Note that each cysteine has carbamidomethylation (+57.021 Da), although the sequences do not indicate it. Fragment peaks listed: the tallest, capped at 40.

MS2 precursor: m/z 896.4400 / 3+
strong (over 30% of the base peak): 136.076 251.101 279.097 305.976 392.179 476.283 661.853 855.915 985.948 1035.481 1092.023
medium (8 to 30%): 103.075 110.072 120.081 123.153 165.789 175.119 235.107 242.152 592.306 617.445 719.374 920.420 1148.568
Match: DYLLLVMEGTDDGRLLEYDTVTR 90%
Elemental formula: C117H187N29O41S
Calculated mass: 2686.3160 Da
Precursor error: -6.6 ppm
Matched intensity: 77%
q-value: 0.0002
From protein: Adipocyte plasma membrane-associated protein (APMAP, Q9HDC9)
Taxon: Homo sapiens
Order not shown by the fragments: D1-Y2, G9-D11, G13-D19, T20-T22
Peak assignments: [(175.12, "y1"), (476.28, "y4"), (661.85, "y11^2"), (719.37, "y12^2"), (855.92, "y15^2"), (920.42, "y16^2"), (985.95, "y17^2"), (1035.48, "y18^2"), (1092.02, "y19^2"), (1148.57, "y20^2"), (279.10, "b2"), (392.18, "b3"), (251.10, "a2"), (136.08, "Imm-Y")]

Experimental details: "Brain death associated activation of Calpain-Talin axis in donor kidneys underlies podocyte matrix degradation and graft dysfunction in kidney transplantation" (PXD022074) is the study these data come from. Species: Homo sapiens. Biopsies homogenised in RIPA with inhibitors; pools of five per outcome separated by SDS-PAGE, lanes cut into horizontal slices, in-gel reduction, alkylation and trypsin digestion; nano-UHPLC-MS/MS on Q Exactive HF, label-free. Experimental condition: run type: fraction series; material: kidney cortex biopsy, pooled; fraction: gel slice 14. Digestion protease: trypsin. The experiment used Q Exactive HF as its mass spectrometer.